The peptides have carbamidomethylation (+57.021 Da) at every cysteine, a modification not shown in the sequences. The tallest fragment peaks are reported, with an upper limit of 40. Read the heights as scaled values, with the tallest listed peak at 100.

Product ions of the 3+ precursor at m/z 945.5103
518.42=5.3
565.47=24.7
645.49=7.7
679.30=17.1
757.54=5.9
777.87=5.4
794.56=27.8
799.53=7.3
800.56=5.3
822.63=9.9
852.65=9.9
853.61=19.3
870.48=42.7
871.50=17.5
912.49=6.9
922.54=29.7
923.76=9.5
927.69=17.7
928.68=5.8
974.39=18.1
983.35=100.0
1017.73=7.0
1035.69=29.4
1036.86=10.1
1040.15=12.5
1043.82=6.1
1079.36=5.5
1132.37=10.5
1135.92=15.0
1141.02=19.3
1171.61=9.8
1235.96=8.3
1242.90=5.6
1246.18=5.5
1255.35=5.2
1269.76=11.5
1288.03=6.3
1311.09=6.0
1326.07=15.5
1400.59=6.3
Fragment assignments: 565.47 y5, 794.56 y7, 922.54 y8, 1035.69 y9, 518.42 y9^2+, 1235.96 y11, 983.35 y17^2+, 1141.02 y20^2+, 757.54 b7, 870.48 b8, 1135.92 b20^2+, 1326.07 b24^2+, 1017.73 y9-18, 853.61 b8-17, 871.50 b8 M+1, 1036.86 y9 M+1
Assignment: LNVDIDSLPLQDLYSIIQDNPGLLR[Label:13C(6)15N(4)]
Posterior probability: 0.90
Modifications: a heavy SILAC label on R25 | Monoisotopic mass: 2833.5101 Da | Precursor mass error: -0.4 ppm | Source protein: Global transcriptional regulator Spx (spx, P60378) | Protein positions: 67-91 | Neutral mass: 2833.509 Da

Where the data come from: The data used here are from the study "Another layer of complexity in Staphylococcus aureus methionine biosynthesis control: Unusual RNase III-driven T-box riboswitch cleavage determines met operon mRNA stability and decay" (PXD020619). Taxon: Staphylococcus aureus subsp. aureus str. Newman. Protein cleavage by trypsin. Fragment masses are of low resolution, good to about 0.5 m/z.